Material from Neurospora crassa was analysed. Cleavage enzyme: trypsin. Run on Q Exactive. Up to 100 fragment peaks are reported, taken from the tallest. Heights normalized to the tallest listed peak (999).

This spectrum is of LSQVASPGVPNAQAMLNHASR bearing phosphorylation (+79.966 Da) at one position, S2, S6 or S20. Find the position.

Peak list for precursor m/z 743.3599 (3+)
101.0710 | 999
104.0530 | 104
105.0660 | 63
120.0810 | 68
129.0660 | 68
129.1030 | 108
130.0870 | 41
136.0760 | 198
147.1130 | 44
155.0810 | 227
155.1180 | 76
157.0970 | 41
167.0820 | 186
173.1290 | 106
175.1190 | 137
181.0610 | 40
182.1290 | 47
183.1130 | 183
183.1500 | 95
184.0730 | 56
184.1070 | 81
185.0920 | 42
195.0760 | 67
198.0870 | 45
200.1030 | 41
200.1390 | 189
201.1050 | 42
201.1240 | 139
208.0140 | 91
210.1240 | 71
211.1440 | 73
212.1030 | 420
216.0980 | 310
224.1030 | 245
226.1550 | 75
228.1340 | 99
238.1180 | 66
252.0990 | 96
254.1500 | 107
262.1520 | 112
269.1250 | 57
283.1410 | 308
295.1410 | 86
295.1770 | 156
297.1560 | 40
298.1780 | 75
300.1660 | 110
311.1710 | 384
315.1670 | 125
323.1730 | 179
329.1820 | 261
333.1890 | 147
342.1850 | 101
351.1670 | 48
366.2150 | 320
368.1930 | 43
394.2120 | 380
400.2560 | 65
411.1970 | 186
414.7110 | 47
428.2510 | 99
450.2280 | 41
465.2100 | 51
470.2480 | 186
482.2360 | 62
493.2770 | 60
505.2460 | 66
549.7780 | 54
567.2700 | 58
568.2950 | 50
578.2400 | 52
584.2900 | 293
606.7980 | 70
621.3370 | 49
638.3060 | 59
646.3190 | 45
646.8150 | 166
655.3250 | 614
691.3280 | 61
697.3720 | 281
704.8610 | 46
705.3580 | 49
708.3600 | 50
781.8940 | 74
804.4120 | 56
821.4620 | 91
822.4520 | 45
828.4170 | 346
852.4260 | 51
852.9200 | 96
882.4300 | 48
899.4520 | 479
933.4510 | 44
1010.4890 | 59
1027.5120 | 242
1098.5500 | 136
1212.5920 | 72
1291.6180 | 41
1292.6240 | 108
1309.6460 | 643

Site = S6; peptide = LSQVAS(ph)PGVPNAQAMLNHASR. The site that agrees with b2 at 201.1240, b3 at 329.1820 and b4 at 428.2510 is S6 and not S2. S6 fits y12(2+) at 655.3250, y7 at 828.4170 and y12 at 1309.6460; the alternative, S20, fails to.

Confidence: very strong, 99%
Labelled peaks:
m/z 175.1190: y1
m/z 262.1520: y2
m/z 333.1890: y3
m/z 470.2480: y4
m/z 584.2900: y5
m/z 697.3720: y6
m/z 828.4170: y7
m/z 414.7110: y7(2+)
m/z 899.4520: y8
m/z 450.2280: y8(2+)
m/z 1027.5120: y9
m/z 1098.5500: y10
m/z 549.7780: y10(2+)
m/z 1212.5920: y11
m/z 606.7980: y11(2+)
m/z 1309.6460: y12
m/z 655.3250: y12(2+)
m/z 704.8610: y13(2+)
m/z 781.8940: y15(2+)
m/z 201.1240: b2
m/z 329.1820: b3
m/z 428.2510: b4
m/z 567.2700: y5-NH3
m/z 882.4300: y8-NH3
m/z 1010.4890: y9-NH3
m/z 1292.6240: y12-NH3
m/z 646.3190: y12-H2O(2+)
m/z 646.8150: y12-NH3(2+)
m/z 183.1130: b2-H2O
m/z 311.1710: b3-H2O
m/z 173.1290: a2
m/z 400.2560: a4
m/z 129.1030: internal-GV-CO
m/z 155.0810: internal-PG
m/z 157.0970: internal-GV
m/z 184.1070: internal-PN-CO
m/z 198.0870: internal-SQ-H2O
m/z 200.1030: internal-AQ
m/z 200.1390: internal-QV-CO
m/z 212.1030: internal-PN
m/z 216.0980: internal-SQ
m/z 228.1340: internal-QV
m/z 254.1500: internal-PGV
m/z 283.1410: internal-PNA
m/z 297.1560: internal-SQV-H2O
m/z 315.1670: internal-SQV
m/z 368.1930: internal-GVPN
m/z 411.1970: internal-PNAQ
m/z 482.2360: internal-PNAQA
m/z 101.0710: immonium Q
m/z 104.0530: immonium M
m/z 705.3580: y13(2+) M+1